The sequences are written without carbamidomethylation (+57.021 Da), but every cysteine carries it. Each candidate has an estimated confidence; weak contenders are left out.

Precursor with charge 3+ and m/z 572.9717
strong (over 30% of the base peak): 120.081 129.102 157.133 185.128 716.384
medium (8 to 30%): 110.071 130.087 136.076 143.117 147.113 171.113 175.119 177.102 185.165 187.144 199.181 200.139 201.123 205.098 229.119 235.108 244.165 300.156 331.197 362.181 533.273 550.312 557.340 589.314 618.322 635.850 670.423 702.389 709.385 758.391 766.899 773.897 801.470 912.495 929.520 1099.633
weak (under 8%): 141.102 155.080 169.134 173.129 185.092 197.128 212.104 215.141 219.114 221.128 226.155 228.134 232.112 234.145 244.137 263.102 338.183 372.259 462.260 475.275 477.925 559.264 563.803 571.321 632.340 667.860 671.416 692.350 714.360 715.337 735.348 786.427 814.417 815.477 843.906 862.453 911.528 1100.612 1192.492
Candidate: ALDFGNGLQMLGQKPK - almost certain
PTMs: none; Calculated monoisotopic mass: 1715.9029 Da; Precursor error: -5.6 ppm; Protein: Fatty acid CoA ligase Acsl3 (Acsl3, Q9CZW4); Protein's organism: Mus musculus; Residues whose order the peaks leave open: A1-L2, G5-N6, G7-L8, G12-Q13
Annotation:
m/z 147.113: y1
m/z 244.165: y2
m/z 372.259: y3
m/z 557.340: y5
m/z 670.423: y6
m/z 801.470: y7
m/z 929.520: y8
m/z 1099.633: y10
m/z 550.312: y10^2
m/z 635.850: y12^2
m/z 709.385: y13^2
m/z 766.899: y14^2
m/z 185.128: b2
m/z 300.156: b3
m/z 129.102: y1-H2O
m/z 130.087: y1-NH3
m/z 226.155: y2-H2O
m/z 912.495: y8-NH3
m/z 758.391: y14-NH3^2
m/z 157.133: a2
m/z 143.117: int GL-CO
m/z 171.113: int GL
m/z 177.102: int FG-CO
m/z 201.123: int LD-CO
m/z 205.098: int FG
m/z 229.119: int LD
m/z 235.108: int DF-CO
m/z 263.102: int DF
m/z 120.081: imm(F)

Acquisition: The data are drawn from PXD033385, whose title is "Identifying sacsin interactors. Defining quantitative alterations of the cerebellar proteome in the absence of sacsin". The study's record names Homo sapiens and Mus musculus. Recorded for this sample: strain: C57BL/6; material: cerebellum; genotype: wild type; extract: whole tissue lysate (8 M urea); method: Orbitrap Exploris 480. Protein digestion was performed with trypsin. Ions fragmented via HCD.